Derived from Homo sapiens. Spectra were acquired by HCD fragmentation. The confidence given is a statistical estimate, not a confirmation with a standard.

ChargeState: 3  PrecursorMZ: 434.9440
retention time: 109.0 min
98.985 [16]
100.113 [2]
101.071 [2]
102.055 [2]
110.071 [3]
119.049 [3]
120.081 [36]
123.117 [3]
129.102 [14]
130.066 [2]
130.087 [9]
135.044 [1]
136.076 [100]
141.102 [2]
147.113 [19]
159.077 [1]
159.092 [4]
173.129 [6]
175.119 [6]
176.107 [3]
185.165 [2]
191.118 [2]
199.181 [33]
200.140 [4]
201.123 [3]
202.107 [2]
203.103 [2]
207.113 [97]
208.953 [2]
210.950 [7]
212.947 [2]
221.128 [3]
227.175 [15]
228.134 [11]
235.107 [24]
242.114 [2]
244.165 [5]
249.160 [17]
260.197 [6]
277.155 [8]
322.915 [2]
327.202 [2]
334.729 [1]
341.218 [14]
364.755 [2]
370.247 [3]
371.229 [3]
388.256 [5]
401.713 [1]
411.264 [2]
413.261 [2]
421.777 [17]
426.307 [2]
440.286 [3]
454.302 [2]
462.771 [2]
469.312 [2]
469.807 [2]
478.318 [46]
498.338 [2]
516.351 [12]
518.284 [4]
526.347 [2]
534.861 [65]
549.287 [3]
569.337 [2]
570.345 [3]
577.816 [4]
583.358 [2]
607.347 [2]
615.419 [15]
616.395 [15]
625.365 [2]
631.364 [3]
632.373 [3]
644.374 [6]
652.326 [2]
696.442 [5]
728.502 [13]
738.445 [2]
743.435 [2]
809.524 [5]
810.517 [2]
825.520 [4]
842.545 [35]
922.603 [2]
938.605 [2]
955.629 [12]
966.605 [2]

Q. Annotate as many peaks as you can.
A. imm Q (101.07); y1-H2O (129.10); y1-NH3 (130.09); imm Y (136.08); y1 (147.11); internal IL-CO (199.18); internal LN-CO (200.14); a2 (207.11); internal IL (227.18); internal LN (228.13); b2 (235.11); internal YI-CO (249.16); y2 (260.20); internal YI (277.16); internal NLV (327.20); internal ILN (341.22); y6 2+ (364.76); y3-H2O (370.25); y3-NH3 (371.23); y3 (388.26); y10 3+ (411.26); y7-NH3 2+ (413.26); y7 2+ (421.78); internal LNLV (440.29); internal ILNL (454.30); internal LVKQ (469.31); y8-NH3 2+ (469.81); y8 2+ (478.32); y4-H2O (498.34); y4 (516.35); y9-NH3 2+ (526.35); y9 2+ (534.86); b10-NH3 2+ (570.35); y5 (615.42); y10 2+ (616.40); y6 (728.50); y7-NH3 (825.52); y7 (842.55); y8-NH3 (938.61); y8 (955.63)

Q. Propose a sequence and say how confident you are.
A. AYILNLVKQIK
Certainty: very high, 99%
Could also be: none found